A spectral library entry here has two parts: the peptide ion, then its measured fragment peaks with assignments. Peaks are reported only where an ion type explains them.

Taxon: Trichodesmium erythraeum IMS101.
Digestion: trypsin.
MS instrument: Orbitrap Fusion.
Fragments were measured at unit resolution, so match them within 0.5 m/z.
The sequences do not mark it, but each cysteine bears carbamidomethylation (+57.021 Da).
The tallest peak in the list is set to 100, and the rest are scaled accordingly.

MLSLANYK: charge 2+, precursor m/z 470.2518
217.15 -- 100 = a2
695.39 -- 60 = y6
696.36 -- 28 = y6 M+1
495.21 -- 27 = y4
424.26 -- 25 = y3
310.23 -- 24 = y2
808.46 -- 16 = y7
147.14 -- 14 = y1
407.20 -- 14 = y3-17
129.22 -- 12 = y1-18
608.33 -- 11 = y5
809.43 -- 11 = y7 M+1
496.24 -- 9 = y4 M+1
478.21 -- 8 = y4-17
425.26 -- 8 = y3 M+1
314.17 -- 7 = b3-18
609.26 -- 6 = y5 M+1
332.20 -- 5 = b3
136.11 -- 5 = imm(Y)
408.21 -- 5 = y3-17 M+1
292.19 -- 4 = y2-18
304.16 -- 3 = a3
479.23 -- 3 = y4-17 M+1
ID confidence: 0.99

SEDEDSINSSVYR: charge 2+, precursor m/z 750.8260
725.43 -- 100 = y6
925.49 -- 70 = y8
1040.53 -- 61 = y9
838.44 -- 48 = y7
1284.61 -- 39 = y11
332.11 -- 38 = b3
217.05 -- 35 = b2
611.34 -- 31 = y5
726.38 -- 27 = y6 M+1
524.32 -- 22 = y4
189.13 -- 21 = a2
1041.55 -- 21 = y9 M+1
708.34 -- 16 = y6-17
839.41 -- 14 = y7 M+1
1022.48 -- 14 = y9-18
338.19 -- 13 = y2
926.43 -- 13 = y8 M+1
1169.57 -- 13 = y10
314.18 -- 11 = b3-18
175.08 -- 11 = y1
1285.60 -- 8 = y11 M+1
437.29 -- 8 = y3
443.14 -- 8 = b4-18
558.17 -- 8 = b5-18
1266.56 -- 7 = y11-18
1170.46 -- 7 = y10 M+1
157.13 -- 7 = y1-18
ID confidence: 0.99

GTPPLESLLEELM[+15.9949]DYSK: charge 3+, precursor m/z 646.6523
659.25 -- 100 = y5
595.22 -- 99 = b6
772.28 -- 89 = y6
901.37 -- 79 = y7
234.14 -- 74 = y2
1030.40 -- 72 = y8
512.26 -- 72 = y4
397.23 -- 58 = y3
890.91 -- 56 = y15(2+)
1031.36 -- 46 = y8 M+1
158.99 -- 46 = b2
902.32 -- 44 = y7 M+1
773.26 -- 44 = y6 M+1
131.08 -- 40 = a2
660.29 -- 38 = y5 M+1
883.35 -- 32 = y7-18
777.44 -- 28 = b8-18
682.30 -- 27 = b7
147.16 -- 25 = y1
1143.45 -- 24 = y9
216.14 -- 24 = y2-18
136.15 -- 23 = imm(Y)
795.35 -- 23 = b8
778.47 -- 16 = b8-18 M+1
ID confidence: 0.99

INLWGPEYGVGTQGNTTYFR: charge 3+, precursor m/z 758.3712
858.42 -- 100 = y7
228.20 -- 70 = b2
859.39 -- 65 = y7 M+1
1144.48 -- 54 = y10
1145.55 -- 45 = y10 M+1
341.19 -- 34 = b3
986.42 -- 23 = y8
969.40 -- 21 = y8-17
485.25 -- 20 = y3
687.34 -- 19 = y5
586.29 -- 18 = y4
1087.49 -- 16 = y9
841.41 -- 15 = y7-17
175.14 -- 15 = y1
136.07 -- 15 = imm(Y)
970.41 -- 14 = y8-17 M+1
801.30 -- 14 = y6
584.31 -- 14 = b5
322.15 -- 13 = y2
1283.57 -- 12 = y12-17
200.18 -- 12 = a2
1300.54 -- 11 = y12
688.32 -- 11 = y5 M+1
159.06 -- 11 = imm(W)
527.26 -- 11 = b4
1301.58 -- 10 = y12 M+1
1013.42 -- 8 = b9-17
784.36 -- 8 = y6-17
842.38 -- 8 = y7-17 M+1
1284.54 -- 7 = y12-17 M+1
305.11 -- 7 = y2-17
211.11 -- 7 = b2-17
810.41 -- 7 = b7
ID confidence: 0.99